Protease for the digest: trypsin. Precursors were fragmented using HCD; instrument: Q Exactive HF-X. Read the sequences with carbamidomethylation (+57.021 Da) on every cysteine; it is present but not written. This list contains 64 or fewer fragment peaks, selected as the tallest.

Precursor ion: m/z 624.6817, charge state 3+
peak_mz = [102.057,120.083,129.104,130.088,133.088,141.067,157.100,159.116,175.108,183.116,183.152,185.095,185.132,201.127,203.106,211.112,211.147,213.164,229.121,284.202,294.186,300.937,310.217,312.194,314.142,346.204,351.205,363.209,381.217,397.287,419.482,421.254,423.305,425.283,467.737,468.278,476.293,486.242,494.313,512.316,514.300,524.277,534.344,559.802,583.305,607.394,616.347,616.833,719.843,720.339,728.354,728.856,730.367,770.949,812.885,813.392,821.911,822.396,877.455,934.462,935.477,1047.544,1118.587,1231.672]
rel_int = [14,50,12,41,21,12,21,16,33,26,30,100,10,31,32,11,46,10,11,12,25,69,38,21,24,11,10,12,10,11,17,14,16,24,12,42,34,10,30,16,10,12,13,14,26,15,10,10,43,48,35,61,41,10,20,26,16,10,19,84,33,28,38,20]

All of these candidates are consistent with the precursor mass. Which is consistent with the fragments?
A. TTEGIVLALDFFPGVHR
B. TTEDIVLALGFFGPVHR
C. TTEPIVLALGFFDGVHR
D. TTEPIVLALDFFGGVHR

C
How many b and y ions does each candidate match? 2 for A, 2 for B, 11 for C and 9 for D.

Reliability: 99%
Assignments: 102.057 (immonium E) | 120.083 (immonium F) | 175.108 (a2) | 185.095 (b2-H2O) | 203.106 (b2) | 284.202 (internal VLA) | 310.217 (internal PIV) | 314.142 (b3-H2O) | 397.287 (internal IVLA) | 467.737 (y8 2+) | 468.278 (y4) | 514.300 (y14 3+) | 524.277 (y9 2+) | 559.802 (y10 2+) | 583.305 (y5) | 616.347 (y11 2+) | 730.367 (y6) | 770.949 (y14 2+) | 877.455 (y16-NH3 2+) | 934.462 (y8) | 1047.544 (y9) | 1118.587 (y10) | 1231.672 (y11)